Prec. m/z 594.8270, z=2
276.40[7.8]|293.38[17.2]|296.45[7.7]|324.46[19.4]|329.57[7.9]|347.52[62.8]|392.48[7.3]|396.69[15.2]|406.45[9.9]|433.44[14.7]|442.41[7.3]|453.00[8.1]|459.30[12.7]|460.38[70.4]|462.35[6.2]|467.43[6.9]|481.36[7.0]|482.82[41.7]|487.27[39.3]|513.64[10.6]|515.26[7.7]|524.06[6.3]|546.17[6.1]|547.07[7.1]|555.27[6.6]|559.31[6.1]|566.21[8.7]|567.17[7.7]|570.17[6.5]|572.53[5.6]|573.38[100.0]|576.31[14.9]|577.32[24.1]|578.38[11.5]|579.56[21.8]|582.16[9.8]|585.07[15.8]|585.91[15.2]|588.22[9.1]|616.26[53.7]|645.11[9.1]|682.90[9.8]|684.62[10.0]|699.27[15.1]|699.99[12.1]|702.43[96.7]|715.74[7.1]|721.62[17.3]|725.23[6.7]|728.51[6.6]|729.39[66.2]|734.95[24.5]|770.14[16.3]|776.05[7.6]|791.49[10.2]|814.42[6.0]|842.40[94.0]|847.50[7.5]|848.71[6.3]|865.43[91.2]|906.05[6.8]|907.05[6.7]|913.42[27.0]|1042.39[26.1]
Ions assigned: 460.38: y4; 573.38: y5; 702.43: y6; 865.43: y7; 433.44: y7(2+); 482.82: y8(2+); 487.27: b4; 616.26: b5; 729.39: b6; 842.40: b7; 913.42: b8; 1042.39: b9; 442.41: y4-H2O; 555.27: y5-H2O; 847.50: y7-H2O; 459.30: a4; 814.42: a7
Peptide call: [-17.0265]-QLVYELIAEK
ID confidence: 0.99
Not ruled out: none
Calculated monoisotopic mass: 1187.6438 Da
Intensity explained: 58%
Bonds covered: 8 of 9
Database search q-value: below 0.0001
Measured neutral mass: 1187.639 Da

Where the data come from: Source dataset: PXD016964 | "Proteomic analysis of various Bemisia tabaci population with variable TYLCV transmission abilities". Source organism: Bemisia tabaci. Recorded for this sample: material: whole adult insects; medium: cotton seedlings. Digestion: trypsin. What were the spectra measured on? LTQ Orbitrap Velos. Fragment m/z values are accurate only to about 0.5.